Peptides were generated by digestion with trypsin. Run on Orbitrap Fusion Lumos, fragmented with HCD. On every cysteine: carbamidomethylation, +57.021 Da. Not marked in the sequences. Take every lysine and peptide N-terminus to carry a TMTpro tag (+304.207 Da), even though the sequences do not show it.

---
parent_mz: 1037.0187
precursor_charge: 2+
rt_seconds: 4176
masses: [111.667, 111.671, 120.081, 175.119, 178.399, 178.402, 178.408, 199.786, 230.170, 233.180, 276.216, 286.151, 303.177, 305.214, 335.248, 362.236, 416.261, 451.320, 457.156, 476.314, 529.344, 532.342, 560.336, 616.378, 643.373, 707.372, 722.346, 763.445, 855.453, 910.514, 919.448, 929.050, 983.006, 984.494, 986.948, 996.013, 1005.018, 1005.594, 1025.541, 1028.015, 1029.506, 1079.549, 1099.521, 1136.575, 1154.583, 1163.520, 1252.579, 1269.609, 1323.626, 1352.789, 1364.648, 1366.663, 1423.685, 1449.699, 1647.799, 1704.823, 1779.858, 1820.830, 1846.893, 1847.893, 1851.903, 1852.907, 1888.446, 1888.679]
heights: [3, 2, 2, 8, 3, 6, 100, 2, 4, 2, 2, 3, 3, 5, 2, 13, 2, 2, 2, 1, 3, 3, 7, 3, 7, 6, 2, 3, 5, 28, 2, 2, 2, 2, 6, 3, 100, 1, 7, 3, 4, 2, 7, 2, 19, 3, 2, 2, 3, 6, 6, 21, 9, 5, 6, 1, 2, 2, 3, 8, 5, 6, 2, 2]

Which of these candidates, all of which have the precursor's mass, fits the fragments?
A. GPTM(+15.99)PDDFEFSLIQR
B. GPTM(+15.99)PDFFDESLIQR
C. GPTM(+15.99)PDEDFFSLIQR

Choice C, GPTM(+15.99)PDEDFFSLIQR. Matches (b and y ions) = 13 for A, 12 for B and 16 for C.

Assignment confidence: very high, 99%
Peak assignments: 175.119 -> y1+; 303.177 -> y2+; 416.261 -> y3+; 529.344 -> y4+; 616.378 -> y5+; 763.445 -> y6+; 910.514 -> y7+; 1025.541 -> y8+; 1154.583 -> y9+; 1269.609 -> y10+; 1366.663 -> y11+; 362.236 -> b1+; 560.336 -> b3+; 707.372 -> b4+; 919.448 -> b6+; 1163.520 -> b8+; 286.151 -> y2-NH3+; 1136.575 -> y9-H2O+; 1252.579 -> y10-NH3+; 1449.699 -> y12-CH4SO+; 1647.799 -> y14-CH4SO+; 643.373 -> b4-CH4SO+; 855.453 -> b6-CH4SO+; 984.494 -> b7-CH4SO+; 1099.521 -> b8-CH4SO+; 532.342 -> a3+; 1005.018 -> p-CH4SO++; 1028.015 -> p-H2O++; 457.156 -> int. PDED; 120.081 -> imm F; 305.214 -> intact tag